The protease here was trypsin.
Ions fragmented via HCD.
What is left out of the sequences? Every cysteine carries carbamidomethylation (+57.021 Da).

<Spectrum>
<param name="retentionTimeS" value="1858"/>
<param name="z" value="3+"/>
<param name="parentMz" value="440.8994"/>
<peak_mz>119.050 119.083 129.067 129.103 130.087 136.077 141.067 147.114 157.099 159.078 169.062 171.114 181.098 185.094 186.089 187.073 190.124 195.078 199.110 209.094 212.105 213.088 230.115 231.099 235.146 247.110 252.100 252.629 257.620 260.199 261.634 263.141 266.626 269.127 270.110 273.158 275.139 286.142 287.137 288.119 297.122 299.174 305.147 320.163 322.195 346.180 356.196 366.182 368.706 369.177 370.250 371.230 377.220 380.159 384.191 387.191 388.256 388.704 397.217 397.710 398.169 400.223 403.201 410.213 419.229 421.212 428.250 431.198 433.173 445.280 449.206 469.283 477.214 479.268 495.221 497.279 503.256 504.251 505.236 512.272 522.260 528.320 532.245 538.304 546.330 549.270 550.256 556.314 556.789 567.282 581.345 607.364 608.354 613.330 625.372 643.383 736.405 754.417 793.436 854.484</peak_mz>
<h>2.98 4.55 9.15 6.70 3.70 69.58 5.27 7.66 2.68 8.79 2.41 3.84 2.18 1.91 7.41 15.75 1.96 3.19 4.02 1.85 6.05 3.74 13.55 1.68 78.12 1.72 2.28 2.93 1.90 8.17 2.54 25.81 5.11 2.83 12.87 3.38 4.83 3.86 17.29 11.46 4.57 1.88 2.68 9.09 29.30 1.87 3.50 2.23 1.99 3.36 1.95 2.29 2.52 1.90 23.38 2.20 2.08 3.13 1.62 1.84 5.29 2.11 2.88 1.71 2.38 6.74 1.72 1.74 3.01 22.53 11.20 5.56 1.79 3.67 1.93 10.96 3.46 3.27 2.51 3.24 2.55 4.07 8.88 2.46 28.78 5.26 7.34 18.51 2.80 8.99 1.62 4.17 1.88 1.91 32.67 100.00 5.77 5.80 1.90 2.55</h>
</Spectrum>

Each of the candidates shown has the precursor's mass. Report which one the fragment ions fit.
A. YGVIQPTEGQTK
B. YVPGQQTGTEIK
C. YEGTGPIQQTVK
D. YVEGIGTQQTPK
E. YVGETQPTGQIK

Option E.

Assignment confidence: confident, 99%
Fragment annotation:
y1-H2O+	129.103
y1-NH3+	130.087
immonium Y	136.077
internal TG-H2O	141.067
y1+	147.114
internal VG	157.099
internal TG	159.078
internal GE-H2O	169.062
internal PT-CO	171.114
internal PT-H2O	181.098
internal GQ	186.089
internal GE	187.073
internal PT	199.110
internal TQ-H2O	212.105
internal ET-H2O	213.088
internal TQ	230.115
internal ET	231.099
a2+	235.146
y2+	260.199
b2+	263.141
internal TGQ-H2O	269.127
internal GET-H2O	270.110
internal VGE	286.142
internal TGQ	287.137
internal GET	288.119
internal GQI	299.174
b3+	320.163
y6++	322.195
y3-H2O+	370.250
y3-NH3+	371.230
y7-H2O++	377.220
internal QPTG	384.191
internal VGET	387.191
y3+	388.256
internal TGQI	400.223
a4+	421.212
y4-NH3+	428.250
b4-H2O+	431.198
y4+	445.280
b4+	449.206
internal PTGQI	497.279
a5+	522.260
y5-H2O+	528.320
b5-H2O+	532.245
y5+	546.330
b5+	550.256
y6-H2O+	625.372
y6+	643.383
y7-NH3+	754.417
y8-H2O+	854.484